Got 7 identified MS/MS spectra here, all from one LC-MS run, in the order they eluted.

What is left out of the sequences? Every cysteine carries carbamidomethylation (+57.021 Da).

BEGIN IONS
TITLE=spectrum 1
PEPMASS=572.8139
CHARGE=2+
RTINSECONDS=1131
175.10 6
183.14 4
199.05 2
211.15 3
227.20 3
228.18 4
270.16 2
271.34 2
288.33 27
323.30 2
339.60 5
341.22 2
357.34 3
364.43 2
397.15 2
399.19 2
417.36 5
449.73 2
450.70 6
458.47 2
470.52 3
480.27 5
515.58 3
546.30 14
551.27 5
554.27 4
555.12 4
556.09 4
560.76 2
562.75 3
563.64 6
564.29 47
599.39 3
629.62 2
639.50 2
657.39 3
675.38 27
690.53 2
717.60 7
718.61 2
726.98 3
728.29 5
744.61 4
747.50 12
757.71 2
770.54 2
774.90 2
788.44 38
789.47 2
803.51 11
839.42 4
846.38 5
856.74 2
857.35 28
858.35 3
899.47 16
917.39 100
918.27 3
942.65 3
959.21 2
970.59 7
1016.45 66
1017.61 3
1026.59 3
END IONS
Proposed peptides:
  KVELEEELR, probability 0.99
Elemental formula: C49H85N13O18
Precursor error: -0.3 ppm
Protein: Peptide chain release factor 1 (prfA, A0A5D0WP10)
Peaks accounted for:
y1	175.10
b2-NH3	211.15
b2	228.18
y2-H2O	270.16
y2	288.33
b3	357.34
y3	417.36
y4	546.30
p-H2O^2	564.29
b5	599.39
y5-H2O	657.39
y5	675.38
b6	728.29
y6	788.44
y6 M+1	789.47
b7-H2O	839.42
b7	857.35
b7 M+1	858.35
y7-H2O	899.47
y7	917.39
y7 M+1	918.27
b8	970.59
y8	1016.45
y8 M+1	1017.61

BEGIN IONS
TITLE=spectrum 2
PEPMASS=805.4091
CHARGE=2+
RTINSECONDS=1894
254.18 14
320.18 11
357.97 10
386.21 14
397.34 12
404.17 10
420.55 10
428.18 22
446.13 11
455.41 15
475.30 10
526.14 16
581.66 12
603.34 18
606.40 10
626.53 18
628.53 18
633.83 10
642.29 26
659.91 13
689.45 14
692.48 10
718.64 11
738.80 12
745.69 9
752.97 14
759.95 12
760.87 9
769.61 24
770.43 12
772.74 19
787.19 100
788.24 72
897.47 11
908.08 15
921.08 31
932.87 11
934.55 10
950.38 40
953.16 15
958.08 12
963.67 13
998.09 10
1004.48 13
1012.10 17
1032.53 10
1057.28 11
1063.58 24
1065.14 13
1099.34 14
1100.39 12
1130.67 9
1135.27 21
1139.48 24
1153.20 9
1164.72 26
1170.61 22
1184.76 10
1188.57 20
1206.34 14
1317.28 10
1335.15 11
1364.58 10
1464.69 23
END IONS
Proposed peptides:
  TTNETIFNTIAEQK, probability 0.99
Elemental formula: C69H112N18O26
Precursor error: +2.6 ppm
Peaks accounted for:
y3	404.17
b4	446.13
b6-H2O	642.29
b6	659.91
y6	689.45
b8	921.08
y8	950.38
y9	1063.58
b10	1135.27
b11-H2O	1188.57
b11	1206.34

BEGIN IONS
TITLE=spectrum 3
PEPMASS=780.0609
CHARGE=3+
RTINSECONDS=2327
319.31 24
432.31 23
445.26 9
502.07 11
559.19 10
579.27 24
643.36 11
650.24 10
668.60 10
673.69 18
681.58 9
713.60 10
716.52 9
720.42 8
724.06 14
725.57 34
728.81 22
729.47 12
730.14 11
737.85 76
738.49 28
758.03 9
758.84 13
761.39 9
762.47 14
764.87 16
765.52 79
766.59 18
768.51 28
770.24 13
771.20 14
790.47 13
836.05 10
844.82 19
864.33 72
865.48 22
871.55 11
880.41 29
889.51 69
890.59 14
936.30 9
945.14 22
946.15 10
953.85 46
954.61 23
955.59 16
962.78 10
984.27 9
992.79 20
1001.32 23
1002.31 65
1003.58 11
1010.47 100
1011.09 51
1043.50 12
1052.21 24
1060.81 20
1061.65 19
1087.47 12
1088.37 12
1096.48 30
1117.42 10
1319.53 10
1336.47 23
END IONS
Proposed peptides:
  RLGSNDFVIDDNQVDAFITAK, probability 0.99
Elemental formula: C102H160N28O35
Precursor error: +0.3 ppm
Peaks accounted for:
y3	319.31
y4	432.31
b8^2	445.26
b9^2	502.07
b10^2	559.19
y5	579.27
b6	643.36
y6	650.24
b12^2	673.69
y13^2	725.57
b13^2	737.85
y7	765.52
y7 M+1	766.59
b7	790.47
b15-H2O^2	836.05
b15^2	844.82
y8	864.33
y8 M+1	865.48
b8-H2O or b16-H2O^2	871.55
b16^2	880.41
b8	889.51
b8 M+1	890.59
b17-H2O^2	945.14
b17^2	953.85
b18^2	1010.47
b19-H2O^2	1052.21
b20^2	1096.48
b10	1117.42
y12	1336.47

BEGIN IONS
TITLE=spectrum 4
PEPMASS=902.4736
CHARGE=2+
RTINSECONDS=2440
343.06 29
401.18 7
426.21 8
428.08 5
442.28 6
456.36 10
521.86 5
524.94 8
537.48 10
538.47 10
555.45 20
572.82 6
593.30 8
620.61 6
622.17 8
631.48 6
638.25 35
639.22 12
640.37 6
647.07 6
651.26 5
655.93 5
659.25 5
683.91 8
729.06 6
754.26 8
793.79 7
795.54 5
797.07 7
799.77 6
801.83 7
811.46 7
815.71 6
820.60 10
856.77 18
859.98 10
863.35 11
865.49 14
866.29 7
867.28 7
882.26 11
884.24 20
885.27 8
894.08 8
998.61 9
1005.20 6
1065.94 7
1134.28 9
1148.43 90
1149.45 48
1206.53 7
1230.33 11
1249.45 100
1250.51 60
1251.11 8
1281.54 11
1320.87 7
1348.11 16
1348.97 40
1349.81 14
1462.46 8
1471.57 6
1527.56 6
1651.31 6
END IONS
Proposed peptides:
  INDIVTPADAYLEELK, probability 0.90
Elemental formula: C81H130N18O28
Precursor error: +1.4 ppm
Peaks accounted for:
b3	343.06
b4	456.36
b5-H2O	537.48
b5-NH3	538.47
b5	555.45
y5	631.48
b6-H2O	638.25
y7	865.49
y7 M+1	866.29
y10	1148.43
y10 M+1	1149.45
y11	1249.45
y11 M+1	1250.51
y12	1348.97
y12 M+1	1349.81

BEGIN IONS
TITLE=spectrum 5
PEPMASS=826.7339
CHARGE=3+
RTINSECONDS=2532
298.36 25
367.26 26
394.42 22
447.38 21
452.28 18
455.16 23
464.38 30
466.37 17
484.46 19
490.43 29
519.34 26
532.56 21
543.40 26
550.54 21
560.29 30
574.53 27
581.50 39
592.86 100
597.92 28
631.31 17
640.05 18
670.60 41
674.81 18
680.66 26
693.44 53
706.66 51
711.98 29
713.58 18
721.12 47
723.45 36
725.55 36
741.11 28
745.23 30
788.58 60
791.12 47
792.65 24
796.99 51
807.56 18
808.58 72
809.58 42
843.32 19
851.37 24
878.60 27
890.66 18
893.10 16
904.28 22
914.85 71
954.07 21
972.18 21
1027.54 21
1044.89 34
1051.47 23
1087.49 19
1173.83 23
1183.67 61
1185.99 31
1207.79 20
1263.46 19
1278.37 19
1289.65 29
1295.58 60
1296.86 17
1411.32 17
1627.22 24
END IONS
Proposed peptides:
  FNQNFGNVFKVPEAYFGESGAR, probability 0.90
Elemental formula: C114H160N30O33
Precursor error: +1.4 ppm
Protein: Tryptophan--tRNA ligase (trpS, A0A1F2PG77)
Peaks accounted for:
y5	519.34
y7	723.45
b14^2	796.99
b15^2	878.60
y17^2	914.85
b18^2 or y19^2	1044.89
b9-NH3	1051.47
y11	1183.67
b11	1295.58

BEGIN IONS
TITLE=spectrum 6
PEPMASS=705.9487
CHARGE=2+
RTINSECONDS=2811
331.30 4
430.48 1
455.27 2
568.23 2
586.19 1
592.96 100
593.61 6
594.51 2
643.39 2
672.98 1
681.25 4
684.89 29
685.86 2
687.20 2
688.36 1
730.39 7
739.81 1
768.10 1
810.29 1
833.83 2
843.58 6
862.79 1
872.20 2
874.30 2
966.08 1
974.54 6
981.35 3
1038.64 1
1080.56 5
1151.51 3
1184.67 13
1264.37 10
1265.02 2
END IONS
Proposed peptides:
  LIPLMISNVVALK, probability 0.90
Elemental formula: C66H119N15O16S
Precursor error: +10.5 ppm
Peaks accounted for:
y3	331.30
b5	568.23
y11^2	592.96
y6	643.39
b6	681.25
y7	730.39
y8	843.58
y9	974.54
b9	981.35
b10	1080.56
b11	1151.51
y11	1184.67

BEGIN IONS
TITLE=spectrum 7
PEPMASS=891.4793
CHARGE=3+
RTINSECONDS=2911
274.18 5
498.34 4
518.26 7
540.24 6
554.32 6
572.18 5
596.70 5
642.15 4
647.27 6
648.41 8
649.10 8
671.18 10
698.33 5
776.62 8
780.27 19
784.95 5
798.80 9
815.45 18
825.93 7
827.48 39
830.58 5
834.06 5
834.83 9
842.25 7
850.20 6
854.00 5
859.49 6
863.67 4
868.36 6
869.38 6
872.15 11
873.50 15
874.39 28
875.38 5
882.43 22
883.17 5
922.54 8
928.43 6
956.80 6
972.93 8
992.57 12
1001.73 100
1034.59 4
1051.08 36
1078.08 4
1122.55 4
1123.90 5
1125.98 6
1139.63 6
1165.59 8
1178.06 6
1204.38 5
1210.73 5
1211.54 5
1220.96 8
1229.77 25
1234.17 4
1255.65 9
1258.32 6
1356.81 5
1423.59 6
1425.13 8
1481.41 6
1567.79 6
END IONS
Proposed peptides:
  TIEDLVGTTIAYVGVGPNREDLAIR, probability 0.90
Elemental formula: C117H194N32O39
Precursor error: -0.8 ppm
Protein: Adenylosuccinate synthetase (purA, A0A5D0WUW0)
Peaks accounted for:
b5-H2O	554.32
b5	572.18
y12^2	649.10
b6	671.18
y14^2	780.27
y15^2	815.45
b17-H2O^2	834.83
y16^2	872.15
y17^2	922.54
y19-H2O^2	992.57
y19^2	1001.73
y20^2	1051.08
y10-H2O	1122.55
y23^2	1229.77

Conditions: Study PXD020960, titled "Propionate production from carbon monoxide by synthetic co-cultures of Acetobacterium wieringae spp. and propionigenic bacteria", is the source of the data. Species in the dataset: Acetobacterium wieringae and Anaerotignum neopropionicum DSM 3847. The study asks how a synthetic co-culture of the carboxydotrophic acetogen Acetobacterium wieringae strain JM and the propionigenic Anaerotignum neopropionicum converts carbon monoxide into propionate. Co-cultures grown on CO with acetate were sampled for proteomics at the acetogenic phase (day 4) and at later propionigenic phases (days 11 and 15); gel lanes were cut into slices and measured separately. Experimental condition: strain: Acetobacterium wieringae strain JM + Anaerotignum neopropionicum DSM 3847; material: cell pellet; treatment: carbon monoxide with 20 mM acetate; medium: basal medium with 1 mM formate, 0.1 g/L yeast extract, 20 mM acetate, CO/N2/CO2 (50:30:20) headspace; time: day 4; extract: SDS lysate, in-gel trypsin digest; fraction: gel slice 2. The peptides come from proteins digested with trypsin. Peptides were fragmented with CID and the spectra were recorded on LTQ Orbitrap. Low-resolution MS/MS; allow 0.5 m/z on fragment masses.